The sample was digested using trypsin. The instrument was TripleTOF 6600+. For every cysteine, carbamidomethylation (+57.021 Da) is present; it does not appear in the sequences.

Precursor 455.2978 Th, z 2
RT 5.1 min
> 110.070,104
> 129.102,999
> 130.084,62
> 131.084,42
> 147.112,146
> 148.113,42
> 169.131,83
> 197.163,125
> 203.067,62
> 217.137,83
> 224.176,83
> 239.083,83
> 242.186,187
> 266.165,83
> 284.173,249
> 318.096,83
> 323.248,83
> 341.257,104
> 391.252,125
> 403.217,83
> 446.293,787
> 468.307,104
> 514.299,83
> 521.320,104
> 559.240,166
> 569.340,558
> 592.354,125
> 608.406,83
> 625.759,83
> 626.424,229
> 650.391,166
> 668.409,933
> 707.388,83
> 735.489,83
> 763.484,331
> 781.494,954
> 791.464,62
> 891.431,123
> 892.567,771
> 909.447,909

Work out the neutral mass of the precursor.
908.581 Da = 2 × (m/z − 1.00728).

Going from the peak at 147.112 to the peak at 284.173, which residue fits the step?
A gap of 137.061 fits histidine (H), residue mass 137.059.

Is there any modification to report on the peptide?
No.

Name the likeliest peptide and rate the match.
* KLVTAIHK (confident)

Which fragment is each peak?
110.070 (immonium H), 129.102 (y1-H2O), 130.084 (y1-NH3), 147.112 (y1), 224.176 (b2-H2O), 242.186 (b2), 284.173 (y2), 323.248 (b3-H2O), 341.257 (b3), 391.252 (y7++), 446.293 (precursor-H2O++), 569.340 (y5), 626.424 (b6), 668.409 (y6), 735.489 (a7), 763.484 (b7), 781.494 (y7)

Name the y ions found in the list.
y1, y2, y5, y6 and y7.